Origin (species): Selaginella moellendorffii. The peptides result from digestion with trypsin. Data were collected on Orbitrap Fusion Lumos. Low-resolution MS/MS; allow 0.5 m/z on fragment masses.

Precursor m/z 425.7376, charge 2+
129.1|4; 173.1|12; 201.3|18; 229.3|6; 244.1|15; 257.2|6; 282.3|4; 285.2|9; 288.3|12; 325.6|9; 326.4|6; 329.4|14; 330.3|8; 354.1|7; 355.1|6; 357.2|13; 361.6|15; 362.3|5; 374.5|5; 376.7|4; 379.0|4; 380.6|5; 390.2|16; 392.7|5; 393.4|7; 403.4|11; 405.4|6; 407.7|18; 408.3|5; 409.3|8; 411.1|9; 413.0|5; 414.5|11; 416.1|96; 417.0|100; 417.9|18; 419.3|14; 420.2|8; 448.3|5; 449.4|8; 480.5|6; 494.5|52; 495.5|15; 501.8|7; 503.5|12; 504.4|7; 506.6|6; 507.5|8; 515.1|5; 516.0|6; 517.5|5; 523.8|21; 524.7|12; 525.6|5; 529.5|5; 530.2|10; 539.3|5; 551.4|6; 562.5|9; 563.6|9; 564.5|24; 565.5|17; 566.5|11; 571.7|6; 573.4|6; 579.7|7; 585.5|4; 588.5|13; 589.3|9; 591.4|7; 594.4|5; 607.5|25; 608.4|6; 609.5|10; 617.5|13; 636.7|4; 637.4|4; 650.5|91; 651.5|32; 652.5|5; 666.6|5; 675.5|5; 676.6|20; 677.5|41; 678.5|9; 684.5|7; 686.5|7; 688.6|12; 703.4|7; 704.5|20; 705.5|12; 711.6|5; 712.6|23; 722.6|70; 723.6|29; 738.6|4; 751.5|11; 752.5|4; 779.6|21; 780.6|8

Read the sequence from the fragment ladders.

Since the precursor at m/z 425.7376 has charge 2+, its neutral mass is 849.461 Da.

y ions in order from the C-terminus, measured from water plus a proton (19.018):
y(n) 494.5: +475.5 = unidentified residues
y(n) 607.5: +113.0 = L/I
y(n) 722.6: +115.1 = D
y(n) 779.6: +57.0 = G
From: last y ion; to: whole peptide (MH+); difference: 70.9 = A

b-ion series, N-terminus onward, starting at 1.007 (a proton):
b(n) 244.1: +243.1 = a mass that would fit D + K/Q, or E + N, or G + W, or R + S
b(n) 357.2: +113.1 = L/I
b(n) 591.4: +234.2 = a mass that would fit A + Y, or F + S, or H + P, or M(+15.99) + S
b(n) 704.5: +113.1 = L/I
Spacing between the final b ion and MH+ minus water: 128.0 = K/Q

Putting the steps together: AGDL<gap 234.2>L(K/Q). This is not a full sequence. L = Leu or Ile.

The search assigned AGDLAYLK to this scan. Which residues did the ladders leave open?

234.2 = AY (calculated 234.100)
Its calculated mass is 849.460 Da, and the precursor gives 849.461.

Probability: 98%
Peak labels:
494.5 y4
607.5 y5
722.6 y6
779.6 y7
244.1 b3
357.2 b4
591.4 b6
704.5 b7
405.4 y3-H2O
573.4 b6-H2O
686.5 b7-H2O
417.0 prec-H2O^2
495.5 y4 iso1
608.4 y5 iso1
723.6 y6 iso1
780.6 y7 iso1